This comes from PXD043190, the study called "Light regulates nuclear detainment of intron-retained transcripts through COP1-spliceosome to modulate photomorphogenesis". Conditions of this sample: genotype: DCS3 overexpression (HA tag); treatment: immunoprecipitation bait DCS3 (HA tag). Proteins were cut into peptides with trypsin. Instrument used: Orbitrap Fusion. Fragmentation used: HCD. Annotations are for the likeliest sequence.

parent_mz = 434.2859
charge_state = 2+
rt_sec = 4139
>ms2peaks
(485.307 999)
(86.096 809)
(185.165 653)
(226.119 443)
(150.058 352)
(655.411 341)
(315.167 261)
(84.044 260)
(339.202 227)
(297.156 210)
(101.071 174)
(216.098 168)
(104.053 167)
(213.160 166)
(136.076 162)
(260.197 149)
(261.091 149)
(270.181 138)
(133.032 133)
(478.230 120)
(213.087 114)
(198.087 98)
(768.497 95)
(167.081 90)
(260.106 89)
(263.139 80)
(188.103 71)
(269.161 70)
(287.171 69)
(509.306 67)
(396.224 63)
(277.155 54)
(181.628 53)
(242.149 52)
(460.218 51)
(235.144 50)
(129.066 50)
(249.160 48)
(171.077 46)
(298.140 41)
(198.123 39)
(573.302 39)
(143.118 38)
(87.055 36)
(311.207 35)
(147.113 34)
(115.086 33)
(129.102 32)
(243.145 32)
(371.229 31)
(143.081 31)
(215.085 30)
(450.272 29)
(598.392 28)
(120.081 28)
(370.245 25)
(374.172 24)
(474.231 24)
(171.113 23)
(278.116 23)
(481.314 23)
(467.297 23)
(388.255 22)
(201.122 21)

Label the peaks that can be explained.
immonium Q-NH3 = 84.044; immonium L/I = 86.096; immonium Q = 101.071; y1-H2O = 129.102; internal LG-CO = 143.118; y1 = 147.113; internal LG = 171.113; a2 = 185.165; internal PQ-CO = 198.123; b2 = 213.160; internal PQ = 226.119; internal QI = 242.149; y2 = 260.197; b3 = 270.181; internal IPQ = 339.202; y3-H2O = 370.245; y3-NH3 = 371.229; y3 = 388.255; internal GIPQ = 396.224; y4-H2O = 467.297; y4 = 485.307; y5 = 598.392; y6 = 655.411; y7 = 768.497

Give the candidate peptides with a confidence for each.
VLGIPQIK (confidence 0.99)

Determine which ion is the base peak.
For m/z 485.307, the assignment is y4: the last 4 residues (PQIK), charge 1+.

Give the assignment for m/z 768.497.
You are looking at y7 at m/z 768.497, which corresponds to the last 7 residues (LGIPQIK), charge 1+.